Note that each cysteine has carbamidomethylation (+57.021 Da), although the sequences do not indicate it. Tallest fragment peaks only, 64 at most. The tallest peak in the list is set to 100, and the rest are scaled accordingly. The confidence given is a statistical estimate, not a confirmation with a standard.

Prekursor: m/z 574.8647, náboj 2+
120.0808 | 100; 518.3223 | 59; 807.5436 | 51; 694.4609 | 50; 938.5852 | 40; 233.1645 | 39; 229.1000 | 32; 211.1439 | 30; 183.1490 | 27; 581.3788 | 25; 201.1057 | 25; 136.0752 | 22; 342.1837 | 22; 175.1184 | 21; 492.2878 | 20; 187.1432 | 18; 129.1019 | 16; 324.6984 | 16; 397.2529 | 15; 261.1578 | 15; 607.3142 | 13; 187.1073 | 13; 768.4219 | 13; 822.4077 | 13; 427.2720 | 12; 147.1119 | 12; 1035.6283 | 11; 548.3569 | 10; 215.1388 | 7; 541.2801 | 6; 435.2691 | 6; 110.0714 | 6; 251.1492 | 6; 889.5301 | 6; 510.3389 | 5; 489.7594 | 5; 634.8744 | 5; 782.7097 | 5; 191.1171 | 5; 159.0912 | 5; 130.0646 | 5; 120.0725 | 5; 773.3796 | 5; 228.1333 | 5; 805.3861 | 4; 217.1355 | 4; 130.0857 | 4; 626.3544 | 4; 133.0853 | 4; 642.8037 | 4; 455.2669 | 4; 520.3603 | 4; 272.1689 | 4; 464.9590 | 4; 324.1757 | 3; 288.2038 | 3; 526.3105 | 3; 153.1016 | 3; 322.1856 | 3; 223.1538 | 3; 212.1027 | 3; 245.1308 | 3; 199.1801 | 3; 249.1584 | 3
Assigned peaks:
* 147.1119 = y1+
* 397.2529 = y3+
* 510.3389 = y4+
* 581.3788 = y5+
* 694.4609 = y6+
* 807.5436 = y7+
* 938.5852 = y8+
* 1035.6283 = y9+
* 518.3223 = y9++
* 211.1439 = b2+
* 342.1837 = b3+
* 455.2669 = b4+
* 889.5301 = b8+
* 129.1019 = y1-H2O+
* 130.0857 = y1-NH3+
* 324.1757 = b3-H2O+
* 183.1490 = a2+
* 427.2720 = a4+
* 201.1057 = internal PM-CO
* 217.1355 = internal MI-CO
* 223.1538 = internal LH-CO
* 229.1000 = internal PM
* 245.1308 = internal MI
* 251.1492 = internal LH
* 322.1856 = internal ALH
* 435.2691 = internal LALH
* 110.0714 = H immonium
Potential peptides:
1) LPMILALHLK (0.99)
PTMs: none
Formula: C55H97N13O11S
Neutral mass: 1147.715 Da
Order not shown by the fragments: none

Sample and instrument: The sample was sourced from Homo sapiens. Protein cleavage by trypsin. The fragmentation method was HCD.